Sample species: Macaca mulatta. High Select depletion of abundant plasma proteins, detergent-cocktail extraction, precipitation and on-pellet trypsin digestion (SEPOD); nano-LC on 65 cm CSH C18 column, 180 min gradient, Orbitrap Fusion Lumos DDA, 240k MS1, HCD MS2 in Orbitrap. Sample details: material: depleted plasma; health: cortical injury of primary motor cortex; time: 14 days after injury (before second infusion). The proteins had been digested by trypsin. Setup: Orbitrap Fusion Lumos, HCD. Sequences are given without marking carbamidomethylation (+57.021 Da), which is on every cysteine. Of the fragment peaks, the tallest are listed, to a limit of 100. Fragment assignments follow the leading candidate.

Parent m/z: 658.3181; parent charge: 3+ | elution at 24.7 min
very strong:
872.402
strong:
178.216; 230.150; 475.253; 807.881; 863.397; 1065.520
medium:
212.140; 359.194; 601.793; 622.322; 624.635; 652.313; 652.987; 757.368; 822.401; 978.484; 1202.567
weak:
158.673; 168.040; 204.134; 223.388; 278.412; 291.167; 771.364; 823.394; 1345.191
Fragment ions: 204.13 (y(2)), 291.17 (y(3)), 475.25 (y(5)), 622.32 (y(6)), 822.40 (y(8)), 978.48 (y(10)), 1065.52 (y(11)), 1202.57 (y(12)), 601.79 (y(12)(2+)), 807.88 (y(16)(2+)), 872.40 (y(17)(2+)), 624.64 (y(18)(3+)), 230.15 (b(2)), 359.19 (b(3)), 771.36 (b(7)), 863.40 (y(17)-H2O(2+)), 212.14 (b(2)-H2O), 652.31 (prec-H2O(3+))
Proposed sequence: TKETSSHHSGVAEFPSSGK
Posterior probability: 0.99
Mods: none
Formula: C83H129N25O31
Error: +1.9 ppm
Cleavage: one end was not made by the enzyme
Order taken from the database: T4-H7, G10-V11, A12-E13, P15-S16, G18-K19